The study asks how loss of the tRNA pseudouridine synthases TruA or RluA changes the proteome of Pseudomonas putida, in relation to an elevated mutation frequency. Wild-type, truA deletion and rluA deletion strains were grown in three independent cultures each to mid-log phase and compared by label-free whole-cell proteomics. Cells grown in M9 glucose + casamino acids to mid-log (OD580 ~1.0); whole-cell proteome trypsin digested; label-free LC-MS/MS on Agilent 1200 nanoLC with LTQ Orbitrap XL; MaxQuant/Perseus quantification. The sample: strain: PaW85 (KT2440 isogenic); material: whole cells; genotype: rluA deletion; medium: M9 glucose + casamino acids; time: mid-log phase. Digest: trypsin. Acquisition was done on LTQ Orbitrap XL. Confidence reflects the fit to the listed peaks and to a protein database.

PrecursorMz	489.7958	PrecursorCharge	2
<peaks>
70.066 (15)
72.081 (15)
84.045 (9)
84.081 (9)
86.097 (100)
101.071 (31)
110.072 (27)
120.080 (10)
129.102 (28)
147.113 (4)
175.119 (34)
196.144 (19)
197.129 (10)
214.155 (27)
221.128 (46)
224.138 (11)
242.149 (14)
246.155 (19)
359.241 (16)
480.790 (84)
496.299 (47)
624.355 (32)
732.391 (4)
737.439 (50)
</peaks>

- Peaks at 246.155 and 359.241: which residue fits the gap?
  It works out to 113.086, which fits leucine or isoleucine (L/I) (residue mass 113.084).

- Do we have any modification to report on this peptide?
  None.

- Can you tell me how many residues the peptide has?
  A total of 8 residues.

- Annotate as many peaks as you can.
  175.119 y1, 246.155 y2, 359.241 y3, 496.299 y4, 624.355 y5, 737.439 y6, 242.149 b2, 224.138 b2-H2O, 101.071 a1, 214.155 a2, 480.790 prec-H2O^2, 84.045 imm(Q-NH3), 86.097 imm(L/I), 110.072 imm(H)

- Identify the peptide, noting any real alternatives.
  QLLQHIAR
Confidence: 0.99
Close rivals: none in contention

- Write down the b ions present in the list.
  b2.

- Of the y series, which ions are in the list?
  y1, y2, y3, y4, y5 and y6.

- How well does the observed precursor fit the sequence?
  Error in ppm: 0.0 (calculated m/z 489.7958).